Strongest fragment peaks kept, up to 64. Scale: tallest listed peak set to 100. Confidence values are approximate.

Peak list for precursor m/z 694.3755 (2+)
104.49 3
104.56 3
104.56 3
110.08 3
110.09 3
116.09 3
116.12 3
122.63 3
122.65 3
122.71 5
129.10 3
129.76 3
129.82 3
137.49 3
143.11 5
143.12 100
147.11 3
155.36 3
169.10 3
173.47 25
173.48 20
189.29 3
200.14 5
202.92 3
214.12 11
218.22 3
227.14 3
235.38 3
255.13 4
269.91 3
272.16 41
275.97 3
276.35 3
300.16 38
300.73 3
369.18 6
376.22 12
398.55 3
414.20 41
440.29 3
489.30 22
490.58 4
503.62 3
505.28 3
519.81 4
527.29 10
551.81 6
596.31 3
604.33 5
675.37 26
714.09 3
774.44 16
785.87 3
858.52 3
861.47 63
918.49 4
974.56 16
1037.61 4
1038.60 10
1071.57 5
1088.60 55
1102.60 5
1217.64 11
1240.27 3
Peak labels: 129.10 (y1-H2O), 143.12 (a1), 147.11 (y1), 200.14 (y2-H2O), 272.16 (a2), 300.16 (b2), 376.22 (y4), 414.20 (b3), 489.30 (y5), 527.29 (b4), 596.31 (b5-H2O), 604.33 (y6), 675.37 (y7), 774.44 (y8), 861.47 (y9), 974.56 (y10), 1071.57 (y11-NH3), 1088.60 (y11), 1217.64 (y12)
Possible peptides:
  [Carbamidomethyl]-LENISVADLGTAK (0.85)
  other (0.15)
Chemical formula: C59H102N16O22
Intensity explained: 70%
Organism: Nitratidesulfovibrio vulgaris
Measured neutral mass: 1386.736 Da
Order not fixed by the main ion series: G10-A12

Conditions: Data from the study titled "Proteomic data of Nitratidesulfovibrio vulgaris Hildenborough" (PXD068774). Species of origin: Nitratidesulfovibrio vulgaris str. Hildenborough. Experimental condition: strain: Hildenborough DSM 644; material: whole cell pellet; treatment: no sulfamethoxazole; dose: 0 µM; medium: hydrogen, acetate, sulfate; time: day 31, late stationary phase; extract: tryptic digest of crude extract. Proteins were subjected to digestion with trypsin. Instrument = Orbitrap Fusion; fragmentation = HCD.